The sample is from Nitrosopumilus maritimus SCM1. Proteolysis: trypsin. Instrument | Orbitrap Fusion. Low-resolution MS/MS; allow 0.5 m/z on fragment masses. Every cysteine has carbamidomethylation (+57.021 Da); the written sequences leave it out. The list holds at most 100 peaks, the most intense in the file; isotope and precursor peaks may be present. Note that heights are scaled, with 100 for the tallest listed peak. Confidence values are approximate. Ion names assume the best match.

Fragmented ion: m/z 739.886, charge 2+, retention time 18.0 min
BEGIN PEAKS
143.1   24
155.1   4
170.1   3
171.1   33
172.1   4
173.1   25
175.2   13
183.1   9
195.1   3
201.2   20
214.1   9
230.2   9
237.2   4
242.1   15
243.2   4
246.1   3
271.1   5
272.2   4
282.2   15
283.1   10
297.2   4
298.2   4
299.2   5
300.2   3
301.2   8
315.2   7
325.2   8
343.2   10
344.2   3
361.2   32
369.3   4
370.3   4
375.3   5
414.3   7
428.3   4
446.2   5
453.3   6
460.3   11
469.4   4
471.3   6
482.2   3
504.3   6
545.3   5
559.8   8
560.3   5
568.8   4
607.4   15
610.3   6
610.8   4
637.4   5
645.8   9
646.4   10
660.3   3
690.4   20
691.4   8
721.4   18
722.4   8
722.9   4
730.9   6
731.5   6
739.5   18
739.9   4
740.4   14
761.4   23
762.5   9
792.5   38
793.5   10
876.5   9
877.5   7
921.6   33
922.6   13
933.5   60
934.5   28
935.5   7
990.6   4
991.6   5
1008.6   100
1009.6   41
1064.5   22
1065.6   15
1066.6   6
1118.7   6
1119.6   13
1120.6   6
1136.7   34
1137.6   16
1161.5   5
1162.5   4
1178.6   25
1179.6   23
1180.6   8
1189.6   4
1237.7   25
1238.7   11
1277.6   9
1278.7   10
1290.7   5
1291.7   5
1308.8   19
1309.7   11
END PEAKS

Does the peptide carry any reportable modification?
Negative.

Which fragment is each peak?
y1 +R (175.2) | y3 +SV (361.2) | y4 +V (460.3) | y5 +F (607.4) | y6 +N (721.4) | y7 +A (792.5) | y8 +E (921.6) | y9 +S (1008.6) | y10 +Q (1136.7) | y10 2+ (568.8) | y11 +T (1237.7) | y12 +A (1308.8) | b2 +AV (171.1) | b3 +A (242.1) | b4 +T (343.2) | b5 +Q (471.3) | y9-H2O (990.6) | y10-NH3 (1119.6) | y12-H2O (1290.7) | y12-NH3 (1291.7) | b4-H2O (325.2) | b5-H2O (453.3) | a2 (143.1) | a3 (214.1) | a4 (315.2) | parent-H2O 2+ (730.9) | y6 M+1 (722.4) | y7 M+1 (793.5) | y8 M+1 (922.6) | y9 M+1 (1009.6) | y10-NH3 M+1 (1120.6) | y10 M+1 (1137.6) | y11 M+1 (1238.7) | y12 M+1 (1309.7)

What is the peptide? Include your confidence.
AVATQSEANFVSVR (confidence 0.99)

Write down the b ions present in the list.
b2, b3, b4 and b5.